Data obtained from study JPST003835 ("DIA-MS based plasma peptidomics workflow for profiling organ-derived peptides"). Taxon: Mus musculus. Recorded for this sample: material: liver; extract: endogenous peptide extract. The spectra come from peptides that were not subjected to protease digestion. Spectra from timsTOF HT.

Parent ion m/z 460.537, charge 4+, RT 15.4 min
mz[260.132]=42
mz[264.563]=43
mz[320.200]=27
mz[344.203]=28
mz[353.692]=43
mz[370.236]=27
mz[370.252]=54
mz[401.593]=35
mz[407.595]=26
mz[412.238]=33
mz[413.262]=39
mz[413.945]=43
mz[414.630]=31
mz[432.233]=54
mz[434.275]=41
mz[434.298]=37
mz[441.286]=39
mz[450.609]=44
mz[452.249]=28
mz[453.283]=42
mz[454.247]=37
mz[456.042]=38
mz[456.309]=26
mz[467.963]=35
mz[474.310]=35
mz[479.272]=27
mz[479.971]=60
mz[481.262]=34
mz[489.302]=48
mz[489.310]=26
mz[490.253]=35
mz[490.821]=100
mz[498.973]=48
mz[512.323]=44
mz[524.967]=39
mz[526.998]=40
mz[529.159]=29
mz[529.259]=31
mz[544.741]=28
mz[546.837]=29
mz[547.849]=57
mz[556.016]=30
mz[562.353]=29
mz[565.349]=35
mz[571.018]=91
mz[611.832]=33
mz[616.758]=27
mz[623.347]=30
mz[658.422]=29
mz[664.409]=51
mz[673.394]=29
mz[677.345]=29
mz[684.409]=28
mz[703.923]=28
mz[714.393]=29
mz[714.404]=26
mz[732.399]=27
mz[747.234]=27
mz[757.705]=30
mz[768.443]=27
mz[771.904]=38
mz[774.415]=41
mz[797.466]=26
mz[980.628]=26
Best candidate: RRLLAEKLKEEVINK
Probability correct: 30%
Neutral mass: 1838.119 Da
Fragment ions:
ion	m/z
b8(2+)	490.821
b9(3+)	370.252
b12(3+)	489.302
b7(2+)	434.275
b13(3+)	526.998
b10(3+)	413.262
b6(2+)	370.236
b8	980.628